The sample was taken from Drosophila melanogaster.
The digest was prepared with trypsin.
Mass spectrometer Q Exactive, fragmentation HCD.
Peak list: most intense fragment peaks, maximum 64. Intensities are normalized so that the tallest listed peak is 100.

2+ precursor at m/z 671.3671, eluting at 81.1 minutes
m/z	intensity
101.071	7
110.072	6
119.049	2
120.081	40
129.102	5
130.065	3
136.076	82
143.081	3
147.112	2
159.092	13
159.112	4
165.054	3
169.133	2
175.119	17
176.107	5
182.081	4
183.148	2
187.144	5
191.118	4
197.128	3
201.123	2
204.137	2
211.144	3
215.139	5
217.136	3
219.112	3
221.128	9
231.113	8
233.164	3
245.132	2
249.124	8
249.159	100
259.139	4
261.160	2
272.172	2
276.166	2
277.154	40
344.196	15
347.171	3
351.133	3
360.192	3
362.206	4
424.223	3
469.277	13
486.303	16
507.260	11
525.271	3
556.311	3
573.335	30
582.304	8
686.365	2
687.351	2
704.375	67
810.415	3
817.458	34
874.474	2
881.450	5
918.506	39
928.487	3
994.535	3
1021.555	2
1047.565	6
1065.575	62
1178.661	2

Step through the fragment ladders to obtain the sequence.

Taking the precursor at m/z 671.3671 with its charge of 2+, we get a neutral mass of 1340.720 Da.

Beginning at water plus a proton (19.018), read the y ions from the C-terminus:
y1 175.119: +156.101 = R
y2 276.166: +101.047 = T
y4 486.303: +210.137 = tentatively L/I + P, order unknown
y5 573.335: +87.032 = S
y6 704.375: +131.040 = M
y7 817.458: +113.083 = L/I
y8 918.506: +101.048 = T
y9 1065.575: +147.069 = F
y10 1178.661: +113.086 = L/I
Step from the last y ion to MH+: 163.07 = Y

b series, N-terminal end first, starting from the mass of a proton (1.007):
b2 277.154: +276.147 = tentatively L/I + Y, order unknown
b3 424.223: +147.069 = F
b4 525.271: +101.048 = T

Combined: YLFTLMS<gap 210.137>TR. These steps give only the mass of each gap. Each L may be isoleucine.

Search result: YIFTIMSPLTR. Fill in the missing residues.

The gap of 210.137 is PL, calculated 210.137.
Total: 1340.716 Da calculated, 1340.720 Da from the precursor.

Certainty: 0.99
Interpreted peaks: 249.159 = a2, 136.076 = Imm-Y, 704.375 = y6, 1065.575 = y9, 120.081 = Imm-F, 277.154 = b2, 918.506 = y8, 817.458 = y7, 573.335 = y5, 175.119 = y1, 486.303 = y4, 344.196 = IFT-H2O internal, 469.277 = y4-NH3, 507.260 = b4-H2O, 221.128 = FT-CO internal, 231.113 = FT-H2O internal, 249.124 = FT internal, 1047.565 = y9-H2O, 187.144 = TI-CO internal, 215.139 = TI internal, 362.206 = IFT internal, 211.144 = PL internal, 424.223 = b3, 556.311 = y5-NH3, 525.271 = b4, 217.136 = IM-CO internal, 197.128 = TI-H2O internal, 233.164 = IF-CO internal, 687.351 = y6-NH3, 276.166 = y2, 183.148 = PL-CO internal, 686.365 = y6-H2O, 1178.661 = y10, 245.132 = IM internal, 261.160 = IF internal